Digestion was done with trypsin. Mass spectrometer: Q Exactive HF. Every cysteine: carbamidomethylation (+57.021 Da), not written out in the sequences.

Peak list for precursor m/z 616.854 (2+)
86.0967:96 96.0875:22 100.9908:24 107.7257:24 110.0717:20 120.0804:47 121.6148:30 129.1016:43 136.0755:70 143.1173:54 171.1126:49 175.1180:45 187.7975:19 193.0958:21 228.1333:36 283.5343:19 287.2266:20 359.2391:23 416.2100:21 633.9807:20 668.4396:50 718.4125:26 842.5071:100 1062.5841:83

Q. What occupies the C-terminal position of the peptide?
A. Arginine (R).

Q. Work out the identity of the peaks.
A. 175.1180 (y1), 359.2391 (y3), 668.4396 (y6), 842.5071 (y8), 1062.5841 (y10), 171.1126 (b2), 228.1333 (b3), 143.1173 (a2), 86.0967 (immonium L/I), 136.0755 (immonium Y)

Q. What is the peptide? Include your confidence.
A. VAGYSSPIVALR 0.99

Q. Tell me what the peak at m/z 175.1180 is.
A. Identity of m/z 175.1180: y1 - the last residue (R), charge 1+.

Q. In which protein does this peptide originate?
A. homoisocitrate dehydrogenase (ASPBRDRAFT_32760, A0A1L9UBG7), residues 87 to 98.

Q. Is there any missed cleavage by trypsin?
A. No, none.